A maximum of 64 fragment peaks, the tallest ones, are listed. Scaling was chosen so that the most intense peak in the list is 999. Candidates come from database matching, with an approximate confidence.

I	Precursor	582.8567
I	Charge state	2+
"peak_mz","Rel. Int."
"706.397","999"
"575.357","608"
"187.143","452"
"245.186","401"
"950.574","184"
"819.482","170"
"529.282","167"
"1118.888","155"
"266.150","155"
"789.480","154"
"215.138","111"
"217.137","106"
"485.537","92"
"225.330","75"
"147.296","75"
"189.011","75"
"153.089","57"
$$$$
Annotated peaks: y2 +LL 245.186; y9 950.574; b2 +TL 215.138; b8 789.480; a2 187.143; internal PPA 266.150; internal PPAPVL 575.357
Plausible peptides:
1. TLPPAPVLMLL | moderate
Precursor neutral mass: 1163.699 Da

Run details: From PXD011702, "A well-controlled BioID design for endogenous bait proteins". Organism of origin: Homo sapiens. The study develops a BioID proximity-labelling design for endogenous p53 in which a T2A-BirA* module is knocked into the TP53 locus and a base editor converts T2A cleavage into a p53-BirA* fusion, giving isogenic control and bait populations. Endogenous-design samples are compared with forced overexpression of p53-BirA* and parental controls by label-free quantification after doxorubicin treatment, in biological triplicate. The sample: strain: HCT116; material: cells; treatment: doxorubicin and biotin; dose: doxorubicin 1 µM; biotin 50 µM; time: 24 h; medium: McCoy's 5A with dialyzed FBS; extract: streptavidin enrichment of biotinylated proteins. Proteolytic enzyme: trypsin. The instrument in this experiment was Q Exactive. These are deconvoluted peaks, so an ion of higher charge, the precursor included, can appear at its 1+ m/z.